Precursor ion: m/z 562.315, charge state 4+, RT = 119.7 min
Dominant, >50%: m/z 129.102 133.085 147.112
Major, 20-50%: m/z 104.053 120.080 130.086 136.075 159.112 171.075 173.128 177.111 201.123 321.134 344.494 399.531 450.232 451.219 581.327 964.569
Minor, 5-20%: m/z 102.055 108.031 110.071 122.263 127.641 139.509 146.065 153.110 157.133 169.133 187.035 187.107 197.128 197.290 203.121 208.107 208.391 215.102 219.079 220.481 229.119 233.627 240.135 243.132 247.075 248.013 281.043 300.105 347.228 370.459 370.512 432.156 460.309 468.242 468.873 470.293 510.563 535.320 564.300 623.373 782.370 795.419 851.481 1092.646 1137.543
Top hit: QPLELVDMVEKLDLYITVK - secure
Elemental formula: C103H172N22O31S
Monoisotopic mass: 2245.2280 Da
Bonds covered: 9 of 18
Precursor neutral mass: 2245.231 Da
Peak identities: 102.055 = imm E, 104.053 = imm M, 129.102 = y1-H2O, 130.086 = y1-NH3, 136.075 = imm Y, 147.112 = y1, 208.107 = b2-H2O, 347.228 = y3, 450.232 = b4-H2O, 451.219 = b4-NH3, 460.309 = y4, 468.242 = b4, 470.293 = VEKL internal, 564.300 = b5-NH3, 581.327 = b5, 623.373 = y5, 795.419 = b7, 851.481 = y7, 964.569 = y8, 1137.543 = b10-NH3

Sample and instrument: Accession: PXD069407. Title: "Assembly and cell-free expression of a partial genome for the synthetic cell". Sample details: material: cell-free expression reaction (PURE system); time: 16 h at 37 °C; extract: tryptic digest. Digestion was done with trypsin. Measured on Q Exactive.